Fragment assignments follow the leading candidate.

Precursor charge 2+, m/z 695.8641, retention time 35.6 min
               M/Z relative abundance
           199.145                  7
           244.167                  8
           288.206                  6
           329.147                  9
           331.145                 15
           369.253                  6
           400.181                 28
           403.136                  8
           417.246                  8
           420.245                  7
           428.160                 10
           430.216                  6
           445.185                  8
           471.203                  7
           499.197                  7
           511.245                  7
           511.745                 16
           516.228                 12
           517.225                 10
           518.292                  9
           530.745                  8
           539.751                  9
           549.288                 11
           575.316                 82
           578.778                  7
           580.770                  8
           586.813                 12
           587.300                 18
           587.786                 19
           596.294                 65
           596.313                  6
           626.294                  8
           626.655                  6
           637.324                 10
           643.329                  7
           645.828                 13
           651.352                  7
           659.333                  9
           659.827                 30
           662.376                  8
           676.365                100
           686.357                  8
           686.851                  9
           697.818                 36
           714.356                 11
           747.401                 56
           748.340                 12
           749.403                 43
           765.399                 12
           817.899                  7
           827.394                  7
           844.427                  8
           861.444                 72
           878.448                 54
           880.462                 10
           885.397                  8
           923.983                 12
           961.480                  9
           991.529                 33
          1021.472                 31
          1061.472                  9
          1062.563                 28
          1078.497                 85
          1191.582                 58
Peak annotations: 420.245 is y4, 549.288 is y5 +E, 662.376 is y6 +L, 749.403 is y7 +S, 878.448 is y8 +E, 991.529 is y9 +I, 1062.563 is y10 +A, 329.147 is b3 +AEQ, 400.181 is b4 +A, 586.813 is y11-H2O++, 587.300 is y11-NH3++, 686.851 is precursor-H2O++
Putative peptide: AEQAIESLETTAK
Match probability: 0.90
Alternatives: none close
Calculated monoisotopic mass: 1389.6987 Da
Mass error: +10.7 ppm
Matched intensity: 21%
Backbone bonds with an ion: 7 of 12
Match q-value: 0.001
Measured neutral mass: 1389.714 Da
Another precursor seems to contribute: VVLGC[Carbamidomethyl]NATGTELR/2 at m/z 695.36, with 199.145 is b2, 288.206 is y2, 417.246 is y3, 518.292 is y4, 575.316 is y5, 676.365 is y6, 714.356 is b7, 747.401 is y7, 861.444 is y8, 1021.472 is y9, 1078.497 is y10, 1191.582 is y11

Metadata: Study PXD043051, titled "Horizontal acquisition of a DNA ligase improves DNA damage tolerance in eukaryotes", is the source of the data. The sample is from Adineta vaga. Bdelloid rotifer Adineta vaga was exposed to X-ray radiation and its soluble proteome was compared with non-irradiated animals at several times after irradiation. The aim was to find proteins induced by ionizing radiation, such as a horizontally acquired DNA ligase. The peptides result from digestion with trypsin. Instrument for these spectra: timsTOF Pro.